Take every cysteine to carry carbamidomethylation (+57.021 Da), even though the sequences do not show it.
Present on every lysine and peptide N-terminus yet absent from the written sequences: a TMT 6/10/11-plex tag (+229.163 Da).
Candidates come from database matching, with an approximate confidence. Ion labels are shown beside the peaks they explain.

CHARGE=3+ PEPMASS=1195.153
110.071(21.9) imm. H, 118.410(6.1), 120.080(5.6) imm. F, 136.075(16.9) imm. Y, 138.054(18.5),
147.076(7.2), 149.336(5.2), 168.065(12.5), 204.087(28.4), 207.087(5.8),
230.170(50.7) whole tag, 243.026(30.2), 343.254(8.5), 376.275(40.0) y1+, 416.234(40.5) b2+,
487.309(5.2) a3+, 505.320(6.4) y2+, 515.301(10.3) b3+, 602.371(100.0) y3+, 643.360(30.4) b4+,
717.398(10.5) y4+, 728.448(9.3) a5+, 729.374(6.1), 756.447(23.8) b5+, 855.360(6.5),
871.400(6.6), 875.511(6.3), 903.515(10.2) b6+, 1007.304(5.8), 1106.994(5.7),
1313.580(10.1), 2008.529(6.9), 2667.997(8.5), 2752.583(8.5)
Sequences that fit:
  ADVQLFM(+15.99)DDDS(+79.97)YS(+79.97)HHS(+79.97)GLEYADPEK (confidence 0.15)
  ADVQLFM(+15.99)DDDS(+79.97)YSHHS(+79.97)GLEY(+79.97)ADPEK (confidence 0.15)
  ADVQLFM(+15.99)DDDS(+79.97)YS(+79.97)HHSGLEY(+79.97)ADPEK (confidence 0.10)
  ADVQLFM(+15.99)DDDSYS(+79.97)HHS(+79.97)GLEY(+79.97)ADPEK (confidence 0.10)
  something else (confidence 0.50)
The site of the modification is ambiguous.
Neutral mass: 3582.437 Da

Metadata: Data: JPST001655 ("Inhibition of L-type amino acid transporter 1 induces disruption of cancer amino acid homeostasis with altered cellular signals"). Sample from Homo sapiens. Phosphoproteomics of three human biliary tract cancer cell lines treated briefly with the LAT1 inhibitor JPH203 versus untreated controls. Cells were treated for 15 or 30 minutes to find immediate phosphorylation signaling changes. The sample: material: biliary tract cancer cells; strain: KKU-100; time: 15 min; extract: Fe(III)-IMAC phosphopeptide enrichment. For digestion, trypsin was used. The experiment used Q Exactive as its mass spectrometer.